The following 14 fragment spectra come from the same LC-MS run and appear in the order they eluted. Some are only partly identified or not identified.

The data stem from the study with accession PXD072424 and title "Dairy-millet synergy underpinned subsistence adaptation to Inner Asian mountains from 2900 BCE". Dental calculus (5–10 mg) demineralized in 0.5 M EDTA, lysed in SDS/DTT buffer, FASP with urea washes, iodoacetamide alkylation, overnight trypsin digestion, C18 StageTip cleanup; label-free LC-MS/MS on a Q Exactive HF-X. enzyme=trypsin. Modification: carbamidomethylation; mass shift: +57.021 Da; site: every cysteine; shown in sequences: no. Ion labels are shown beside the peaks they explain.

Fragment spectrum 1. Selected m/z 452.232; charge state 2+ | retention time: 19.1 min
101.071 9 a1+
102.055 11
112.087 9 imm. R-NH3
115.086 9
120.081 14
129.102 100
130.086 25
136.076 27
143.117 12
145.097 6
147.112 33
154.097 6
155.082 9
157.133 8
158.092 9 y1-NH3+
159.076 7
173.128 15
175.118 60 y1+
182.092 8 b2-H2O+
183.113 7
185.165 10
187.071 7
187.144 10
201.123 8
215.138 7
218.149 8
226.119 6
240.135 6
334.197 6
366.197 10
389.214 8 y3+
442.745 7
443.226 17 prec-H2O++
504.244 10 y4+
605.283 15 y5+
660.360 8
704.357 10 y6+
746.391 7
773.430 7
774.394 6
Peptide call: QAVTN[+0.9840]VDR
Confidence: 99%
Next best: none close
Formula: C36H62N12O15
Bond coverage: 5 of 7
Order taken from the database: Q1-A2, V6-D7

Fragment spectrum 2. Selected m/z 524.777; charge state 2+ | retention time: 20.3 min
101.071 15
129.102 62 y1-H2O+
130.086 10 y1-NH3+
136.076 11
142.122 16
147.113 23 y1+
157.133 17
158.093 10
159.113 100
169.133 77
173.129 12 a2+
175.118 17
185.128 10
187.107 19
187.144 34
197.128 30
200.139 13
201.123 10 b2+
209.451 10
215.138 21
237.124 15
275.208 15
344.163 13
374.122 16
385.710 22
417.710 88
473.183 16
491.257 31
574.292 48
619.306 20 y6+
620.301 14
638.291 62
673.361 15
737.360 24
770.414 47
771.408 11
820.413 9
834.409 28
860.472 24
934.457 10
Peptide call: ISNIAEANSK as its M+2 isotope
Confidence: 35%
Next best: ISN[+0.9840]IAEANSK as its M+1 isotope (prob. 30%); something unlisted (prob. 35%)

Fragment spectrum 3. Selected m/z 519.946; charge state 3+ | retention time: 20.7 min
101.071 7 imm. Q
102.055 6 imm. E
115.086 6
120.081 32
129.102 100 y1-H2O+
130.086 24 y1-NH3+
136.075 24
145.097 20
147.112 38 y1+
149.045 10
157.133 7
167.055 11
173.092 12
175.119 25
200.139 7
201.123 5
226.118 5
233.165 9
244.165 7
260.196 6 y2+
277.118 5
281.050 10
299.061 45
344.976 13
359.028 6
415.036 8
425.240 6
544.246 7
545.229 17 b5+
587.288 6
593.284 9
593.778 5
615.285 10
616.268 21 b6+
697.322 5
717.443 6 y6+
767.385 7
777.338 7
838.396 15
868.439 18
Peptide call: SRGEN[+0.9840]APQKTDLLK
Confidence: 85%
Next best: something unlisted (prob. 15%)
Formula: C65H112N20O24
Bond coverage: 5 of 13
Order taken from the database: S1-N5, P7-Q8, K9-L12

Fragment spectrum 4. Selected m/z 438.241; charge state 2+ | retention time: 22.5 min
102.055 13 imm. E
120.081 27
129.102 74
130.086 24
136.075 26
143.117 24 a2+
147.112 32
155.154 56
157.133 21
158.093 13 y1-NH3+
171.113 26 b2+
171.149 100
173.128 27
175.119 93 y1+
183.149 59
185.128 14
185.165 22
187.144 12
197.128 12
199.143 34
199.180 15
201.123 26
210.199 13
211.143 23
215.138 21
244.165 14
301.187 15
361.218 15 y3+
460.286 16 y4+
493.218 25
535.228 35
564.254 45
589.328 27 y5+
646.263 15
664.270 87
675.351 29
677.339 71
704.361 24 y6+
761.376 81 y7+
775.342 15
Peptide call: IGDEVVSR as its M+1 isotope
Confidence: 90%
Next best: none close
Formula: C36H63N11O14
Bond coverage: 6 of 7
Order taken from the database: V6-S7

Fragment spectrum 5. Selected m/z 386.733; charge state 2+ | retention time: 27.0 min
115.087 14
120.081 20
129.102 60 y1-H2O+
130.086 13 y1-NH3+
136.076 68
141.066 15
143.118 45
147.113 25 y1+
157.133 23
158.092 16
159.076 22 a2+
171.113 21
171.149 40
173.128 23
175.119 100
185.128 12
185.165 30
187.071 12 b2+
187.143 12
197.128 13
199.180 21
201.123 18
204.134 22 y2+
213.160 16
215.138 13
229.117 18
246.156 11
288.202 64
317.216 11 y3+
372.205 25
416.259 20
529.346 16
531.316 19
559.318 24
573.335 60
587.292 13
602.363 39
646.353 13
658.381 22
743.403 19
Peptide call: AN[+0.9840]GVLIGK
Confidence: 65%
Next best: something unlisted (prob. 35%)

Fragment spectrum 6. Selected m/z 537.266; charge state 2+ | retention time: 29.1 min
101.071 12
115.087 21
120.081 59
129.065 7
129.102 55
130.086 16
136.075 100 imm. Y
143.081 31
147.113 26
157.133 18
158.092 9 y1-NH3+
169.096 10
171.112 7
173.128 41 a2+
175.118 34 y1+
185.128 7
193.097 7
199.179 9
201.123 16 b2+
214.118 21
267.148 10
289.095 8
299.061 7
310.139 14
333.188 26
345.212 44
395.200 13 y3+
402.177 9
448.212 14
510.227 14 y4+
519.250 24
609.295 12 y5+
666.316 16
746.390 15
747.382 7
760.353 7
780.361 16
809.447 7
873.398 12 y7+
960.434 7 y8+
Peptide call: LSTYVN[+0.9840]GYR
Confidence: 99%
Next best: none close
Formula: C48H72N12O16
Bond coverage: 6 of 8
Order taken from the database: T3-Y4, G7-Y8

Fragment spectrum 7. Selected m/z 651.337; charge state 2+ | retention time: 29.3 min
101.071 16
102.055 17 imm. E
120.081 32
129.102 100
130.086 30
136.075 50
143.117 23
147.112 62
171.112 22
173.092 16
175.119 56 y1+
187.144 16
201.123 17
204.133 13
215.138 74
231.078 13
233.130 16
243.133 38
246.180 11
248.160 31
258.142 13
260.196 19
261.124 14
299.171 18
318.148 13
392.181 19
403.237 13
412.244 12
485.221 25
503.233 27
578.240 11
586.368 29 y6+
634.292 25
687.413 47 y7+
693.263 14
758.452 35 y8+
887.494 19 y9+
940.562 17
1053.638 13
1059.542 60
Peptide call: LADDEATGAAIVR
Confidence: 90%
Next best: none close
Formula: C54H92N16O21
Bond coverage: 5 of 12
Order taken from the database: L1-D4, G8-V12

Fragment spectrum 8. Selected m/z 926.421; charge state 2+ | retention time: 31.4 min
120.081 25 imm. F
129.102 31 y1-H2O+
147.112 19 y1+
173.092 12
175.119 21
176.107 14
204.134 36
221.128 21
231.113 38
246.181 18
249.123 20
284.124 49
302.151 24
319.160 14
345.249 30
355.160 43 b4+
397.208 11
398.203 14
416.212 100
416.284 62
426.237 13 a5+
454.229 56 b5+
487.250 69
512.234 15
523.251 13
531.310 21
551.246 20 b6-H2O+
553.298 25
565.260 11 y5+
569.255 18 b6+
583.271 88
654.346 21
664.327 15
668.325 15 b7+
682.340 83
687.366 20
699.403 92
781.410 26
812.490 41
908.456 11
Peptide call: EGAPVDVFASADQATMDK
Confidence: 60%
Next best: something unlisted (prob. 40%)

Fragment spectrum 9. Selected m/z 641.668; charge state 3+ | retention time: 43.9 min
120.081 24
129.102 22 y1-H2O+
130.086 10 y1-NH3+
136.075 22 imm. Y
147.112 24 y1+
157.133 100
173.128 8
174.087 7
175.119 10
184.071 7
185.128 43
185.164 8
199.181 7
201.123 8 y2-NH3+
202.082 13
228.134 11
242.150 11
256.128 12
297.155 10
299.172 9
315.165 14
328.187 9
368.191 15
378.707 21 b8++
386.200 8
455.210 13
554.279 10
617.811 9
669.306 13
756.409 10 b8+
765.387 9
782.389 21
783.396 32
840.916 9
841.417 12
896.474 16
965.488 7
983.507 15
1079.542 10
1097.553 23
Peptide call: TALDAAGRDDVAILAYSAK as its M+2 isotope
Confidence: 25%
Next best: VSVAARMAQKMSFGFYK as its M+2 isotope (prob. 5%); something unlisted (prob. 70%)

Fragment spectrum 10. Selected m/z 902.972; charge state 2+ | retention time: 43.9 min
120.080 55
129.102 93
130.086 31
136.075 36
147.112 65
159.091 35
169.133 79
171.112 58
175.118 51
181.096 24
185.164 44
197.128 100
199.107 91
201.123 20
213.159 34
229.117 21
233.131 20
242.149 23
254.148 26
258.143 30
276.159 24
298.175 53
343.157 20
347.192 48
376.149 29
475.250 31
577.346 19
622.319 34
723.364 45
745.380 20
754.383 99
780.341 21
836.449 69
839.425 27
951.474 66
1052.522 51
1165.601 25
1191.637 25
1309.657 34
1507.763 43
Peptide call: none found

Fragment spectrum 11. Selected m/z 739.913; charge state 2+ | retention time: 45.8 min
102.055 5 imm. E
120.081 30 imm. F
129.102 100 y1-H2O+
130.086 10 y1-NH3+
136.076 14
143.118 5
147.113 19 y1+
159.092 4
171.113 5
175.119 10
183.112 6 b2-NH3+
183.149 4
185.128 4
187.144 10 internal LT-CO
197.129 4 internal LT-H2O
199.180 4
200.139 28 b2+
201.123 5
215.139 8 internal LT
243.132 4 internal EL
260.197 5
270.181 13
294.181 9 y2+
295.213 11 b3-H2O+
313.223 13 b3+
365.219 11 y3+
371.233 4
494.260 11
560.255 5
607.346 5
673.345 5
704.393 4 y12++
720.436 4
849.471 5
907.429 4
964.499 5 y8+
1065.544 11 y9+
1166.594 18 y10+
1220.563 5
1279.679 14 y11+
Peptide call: AKLTTEELIDAFK
Confidence: 99%
Next best: none close
Formula: C67H111N15O22
Bond coverage: 8 of 12
Order taken from the database: E6-D10

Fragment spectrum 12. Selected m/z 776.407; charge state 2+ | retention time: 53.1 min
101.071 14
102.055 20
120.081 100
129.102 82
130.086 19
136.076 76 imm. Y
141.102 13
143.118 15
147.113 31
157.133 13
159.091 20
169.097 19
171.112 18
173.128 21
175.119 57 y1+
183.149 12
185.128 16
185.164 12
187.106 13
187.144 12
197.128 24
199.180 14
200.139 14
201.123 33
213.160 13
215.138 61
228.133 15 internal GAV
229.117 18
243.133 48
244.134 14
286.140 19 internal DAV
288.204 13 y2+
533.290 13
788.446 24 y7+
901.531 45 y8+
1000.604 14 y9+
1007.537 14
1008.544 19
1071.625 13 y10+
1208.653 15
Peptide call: SGGYDAVLCLGAVIR as its M+1 isotope
Confidence: 90%
Next best: none close
Formula: C67H111N19O21S
Bond coverage: 6 of 14
Order taken from the database: S1-D5, C9-V13

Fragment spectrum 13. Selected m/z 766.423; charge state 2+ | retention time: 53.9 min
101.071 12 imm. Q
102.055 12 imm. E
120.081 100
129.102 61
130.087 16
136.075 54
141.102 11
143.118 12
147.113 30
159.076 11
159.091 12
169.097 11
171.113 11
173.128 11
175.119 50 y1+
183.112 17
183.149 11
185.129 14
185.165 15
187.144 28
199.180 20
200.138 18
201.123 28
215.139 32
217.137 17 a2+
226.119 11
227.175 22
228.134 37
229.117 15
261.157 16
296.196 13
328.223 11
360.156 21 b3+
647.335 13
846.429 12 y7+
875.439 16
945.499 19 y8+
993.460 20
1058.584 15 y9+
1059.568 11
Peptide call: MIDIIVEQLSVDR as its M+1 isotope
Confidence: 75%
Next best: something unlisted (prob. 25%)

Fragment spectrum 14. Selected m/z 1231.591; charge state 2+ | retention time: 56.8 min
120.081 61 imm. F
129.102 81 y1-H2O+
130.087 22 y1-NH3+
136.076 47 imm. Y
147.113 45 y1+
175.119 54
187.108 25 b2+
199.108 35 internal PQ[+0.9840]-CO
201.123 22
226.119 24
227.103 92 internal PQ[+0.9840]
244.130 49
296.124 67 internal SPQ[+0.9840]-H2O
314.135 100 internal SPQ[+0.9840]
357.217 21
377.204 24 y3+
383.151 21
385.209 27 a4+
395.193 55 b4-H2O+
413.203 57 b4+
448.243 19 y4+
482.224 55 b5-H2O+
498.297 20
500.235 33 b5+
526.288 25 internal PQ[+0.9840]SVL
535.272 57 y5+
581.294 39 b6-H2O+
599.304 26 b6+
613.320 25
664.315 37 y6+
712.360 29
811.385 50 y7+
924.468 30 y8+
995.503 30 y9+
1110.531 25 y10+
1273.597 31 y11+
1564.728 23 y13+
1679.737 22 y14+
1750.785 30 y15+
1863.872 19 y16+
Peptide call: VSPQ[+0.9840]SVLADYQYDALFESATEK
Confidence: 95%
Next best: none close
Formula: C110H164N24O40
Bond coverage: 17 of 21
Order taken from the database: V1-S2, P3-Q4, Y10-Q11, T20-E21